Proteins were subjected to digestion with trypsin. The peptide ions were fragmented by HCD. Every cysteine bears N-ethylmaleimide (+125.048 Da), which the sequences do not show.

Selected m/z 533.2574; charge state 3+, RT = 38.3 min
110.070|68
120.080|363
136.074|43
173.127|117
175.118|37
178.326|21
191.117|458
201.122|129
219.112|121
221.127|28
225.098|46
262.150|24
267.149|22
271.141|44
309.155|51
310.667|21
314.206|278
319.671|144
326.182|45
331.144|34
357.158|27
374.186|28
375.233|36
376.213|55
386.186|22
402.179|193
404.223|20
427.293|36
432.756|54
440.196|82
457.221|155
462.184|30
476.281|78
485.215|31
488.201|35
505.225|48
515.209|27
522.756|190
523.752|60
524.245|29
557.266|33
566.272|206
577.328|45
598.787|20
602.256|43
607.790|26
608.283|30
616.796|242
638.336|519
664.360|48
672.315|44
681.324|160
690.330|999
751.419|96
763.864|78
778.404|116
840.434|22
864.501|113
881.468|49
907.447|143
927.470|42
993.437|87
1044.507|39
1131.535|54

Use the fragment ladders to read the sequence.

At charge 3+, a precursor m/z of 533.2574 gives a neutral mass of 1596.750 Da.

y ions: C-terminus first, starting mass water plus a proton (19.018):
y1 175.118: +156.100 = R
y2 262.150: +87.032 = S
y3 375.233: +113.083 = L/I
y4 476.281: +101.048 = T
y5 577.328: +101.047 = T
y6 664.360: +87.032 = S
y7 778.404: +114.044 = N
y8 907.447: +129.043 = E
y9 1044.507: +137.060 = H
y10 1131.535: +87.028 = S
From the last y ion up to MH+: 466.22 = an open gap

That gives <gap 466.22>SHENSTTLSR; these steps do not settle the rest. I and L are not distinguished.

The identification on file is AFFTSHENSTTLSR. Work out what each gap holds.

466.22 Da is AFFT, whose residues add up to 466.222.
Whole peptide: calculated 1596.753 Da, measured 1596.750.

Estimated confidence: confident, 99%
Ion assignments: 110.070 -> H immonium | 120.080 -> F immonium | 173.127 -> int. LS-CO | 175.118 -> y1 | 191.117 -> a2 | 201.122 -> int. LS | 219.112 -> b2 | 225.098 -> int. SH | 262.150 -> y2 | 375.233 -> y3 | 476.281 -> y4 | 522.756 -> y9++ | 557.266 -> y10-H2O++ | 566.272 -> y10++ | 577.328 -> y5 | 607.790 -> y11-H2O++ | 608.283 -> y11-NH3++ | 616.796 -> y11++ | 664.360 -> y6 | 681.324 -> y12-H2O++ | 690.330 -> y12++ | 763.864 -> y13++ | 778.404 -> y7 | 907.447 -> y8 | 1044.507 -> y9 | 1131.535 -> y10